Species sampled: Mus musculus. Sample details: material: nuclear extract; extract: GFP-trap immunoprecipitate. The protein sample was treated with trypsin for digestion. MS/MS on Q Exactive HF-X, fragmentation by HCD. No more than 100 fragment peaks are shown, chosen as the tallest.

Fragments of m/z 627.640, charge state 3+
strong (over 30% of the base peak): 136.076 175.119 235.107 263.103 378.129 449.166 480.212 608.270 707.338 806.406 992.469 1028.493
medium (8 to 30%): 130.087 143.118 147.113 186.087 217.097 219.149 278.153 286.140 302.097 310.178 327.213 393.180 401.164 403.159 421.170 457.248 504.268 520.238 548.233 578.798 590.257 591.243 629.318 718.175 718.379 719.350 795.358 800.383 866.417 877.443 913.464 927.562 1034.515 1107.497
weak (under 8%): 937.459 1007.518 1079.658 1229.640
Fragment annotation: y1 +K (147.11); y8 (866.42); y9 +A (937.46); y10 +P (1034.52); b6 (719.35); y1-NH3 (130.09); y12-H2O 2+ (629.32)
Match: QM(+15.99)SKDIQPAFSADDIAK (confidence 0.90)
Modified residues: oxidation on M2
Elemental formula: C80H129N21O29S
Monoisotopic mass: 1879.8986 Da
Backbone bonds with an ion: 5 of 16
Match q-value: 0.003
Species: Mus musculus
Neutral mass: 1879.898 Da
Residues the ladder does not order: Q1-I6, F10-A16
Probably mixed in: FDDAVVQSDMK (2+), giving b2 (263.10); y2 (278.15); b3 (378.13); y3 (393.18); b4 (449.17); y4 (480.21); b5 (548.23); y5 (608.27); y6 (707.34); y7 (806.41); y8 (877.44); y9 (992.47); y10 (1107.50)